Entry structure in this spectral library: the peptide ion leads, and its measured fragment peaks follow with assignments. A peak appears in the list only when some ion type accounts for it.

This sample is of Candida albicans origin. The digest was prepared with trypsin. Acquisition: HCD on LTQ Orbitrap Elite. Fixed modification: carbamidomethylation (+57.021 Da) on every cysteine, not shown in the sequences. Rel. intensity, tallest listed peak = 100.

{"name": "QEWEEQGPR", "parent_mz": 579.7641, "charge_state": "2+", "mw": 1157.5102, "peakList": {"101.072": [35, "a1"], "102.056": [32, "imm. E"], "158.092": [14, "y1-NH3"], "159.092": [100, "imm. W"], "175.120": [44, "y1"], "230.114": [26, "a2"], "240.099": [40, "b2-H2O"], "255.146": [15, "y2-NH3"], "258.109": [15, "b2"], "329.194": [38, "y3"], "457.255": [33, "y4"], "570.760": [49, "prec-H2O++"], "586.297": [45, "y5"], "715.341": [56, "y6"], "901.420": [75, "y7"]}}
Estimated confidence: 0.99

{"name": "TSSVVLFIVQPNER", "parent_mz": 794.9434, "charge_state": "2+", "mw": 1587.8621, "peakList": {"101.072": [27, "imm. Q"], "120.082": [82, "imm. F"], "175.120": [39, "y1"], "189.088": [16, "b2"], "258.110": [70, "b3-H2O"], "357.179": [60, "b4-H2O"], "375.186": [26, "b4"], "456.245": [19, "b5-H2O"], "498.232": [21, "y4-NH3"], "515.260": [69, "y4"], "643.318": [33, "y5"], "742.388": [75, "y6"], "855.474": [71, "y7"], "1002.543": [100, "y8"], "1115.630": [86, "y9"], "1214.695": [55, "y10"]}}
Estimated confidence: 0.99

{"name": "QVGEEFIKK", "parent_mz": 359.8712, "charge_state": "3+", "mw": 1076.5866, "peakList": {"101.072": [7, "a1"], "101.108": [3, "imm. K"], "102.056": [35, "imm. E"], "120.082": [76, "imm. F"], "129.103": [100, "y1-H2O"], "130.087": [24, "y1-NH3"], "147.113": [36, "y1"], "159.077": [38, "internal GE-CO"], "187.072": [38, "internal GE"], "200.140": [13, "a2"], "210.125": [13, "b2-H2O"], "211.109": [8, "b2-NH3"], "233.166": [11, "internal FI-CO"], "242.187": [12, "internal IK"], "249.124": [5, "internal EF-CO"], "257.198": [10, "y2-H2O"], "258.181": [5, "y2-NH3"], "259.109": [3, "internal EF-H2O"], "261.160": [3, "internal FI"], "267.146": [9, "b3-H2O"], "268.185": [5, "y4++"], "275.209": [37, "y2"], "277.119": [10, "internal EF"], "298.104": [3, "internal GEE-H2O"], "316.115": [10, "internal GEE"], "323.702": [10, "y5-H2O++"], "353.868": [6, "prec-H2O+++"], "388.223": [12, "y6-H2O++"], "388.294": [16, "y3"], "396.190": [20, "b4-H2O"], "425.739": [14, "y7++"], "463.184": [4, "internal GEEF"], "466.250": [3, "b8++"], "525.233": [17, "b5-H2O"], "535.363": [16, "y4"], "646.396": [5, "y5-H2O"], "664.406": [16, "y5"], "672.301": [4, "b6-H2O"], "850.471": [5, "y7"]}}
Estimated confidence: 0.99

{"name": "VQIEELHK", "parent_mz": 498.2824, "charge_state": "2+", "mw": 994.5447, "peakList": {"101.072": [9, "imm. Q"], "102.056": [19, "imm. E"], "110.072": [100, "imm. H"], "129.103": [43, "y1-H2O"], "130.087": [32, "y1-NH3"], "147.114": [48, "y1"], "200.141": [9, "a2"], "211.109": [42, "b2-NH3"], "228.135": [87, "b2"], "266.163": [38, "y2-H2O"], "284.173": [66, "y2"], "372.179": [19, "internal IEE"], "397.259": [18, "y3"], "439.743": [21, "y7-H2O++"], "440.237": [30, "y7-NH3++"], "509.235": [12, "internal EELH"], "526.303": [18, "y4"], "637.334": [11, "y5-H2O"], "655.345": [33, "y5"], "768.431": [77, "y6"], "879.463": [24, "y7-NH3"], "896.490": [9, "y7"]}}
Estimated confidence: 0.99